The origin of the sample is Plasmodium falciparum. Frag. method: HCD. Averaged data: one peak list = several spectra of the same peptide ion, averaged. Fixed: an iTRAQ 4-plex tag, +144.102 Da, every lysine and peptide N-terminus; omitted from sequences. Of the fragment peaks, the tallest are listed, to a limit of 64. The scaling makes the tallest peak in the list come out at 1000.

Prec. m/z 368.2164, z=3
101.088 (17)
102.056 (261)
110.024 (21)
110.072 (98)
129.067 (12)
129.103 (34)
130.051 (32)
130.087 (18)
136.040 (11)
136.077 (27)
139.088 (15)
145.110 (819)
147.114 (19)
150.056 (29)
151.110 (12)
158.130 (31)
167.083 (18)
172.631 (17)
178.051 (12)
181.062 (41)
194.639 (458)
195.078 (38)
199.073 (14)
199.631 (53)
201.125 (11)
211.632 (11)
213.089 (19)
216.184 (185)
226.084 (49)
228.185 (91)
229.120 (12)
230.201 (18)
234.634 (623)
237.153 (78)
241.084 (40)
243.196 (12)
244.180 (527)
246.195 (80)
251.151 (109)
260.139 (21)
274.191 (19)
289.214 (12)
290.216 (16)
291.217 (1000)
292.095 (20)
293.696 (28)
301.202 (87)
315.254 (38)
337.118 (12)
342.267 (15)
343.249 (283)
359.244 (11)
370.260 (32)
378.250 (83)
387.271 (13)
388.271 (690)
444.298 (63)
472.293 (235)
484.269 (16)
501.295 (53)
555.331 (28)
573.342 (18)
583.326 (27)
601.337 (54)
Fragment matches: y1 +K = 291.217, y2 +P = 388.271, y2 2+ = 194.639, b1 +V = 244.180, b2 +V = 343.249, b3 +E = 472.293, b4 +E = 601.337, y1-NH3 = 274.191, y2-H2O = 370.260, b4-H2O = 583.326, a1 = 216.184, a2 = 315.254, a3 = 444.298, a4 = 573.342, int(VE-CO) = 201.125, int(VE) = 229.120, immonium E = 102.056, whole tag = 145.110
Sequences that fit:
* VVEENPK (99%)
Elemental formula: C43[13C]6H83N11[15N]2O15 | Backbone bonds with an ion: 6 of 6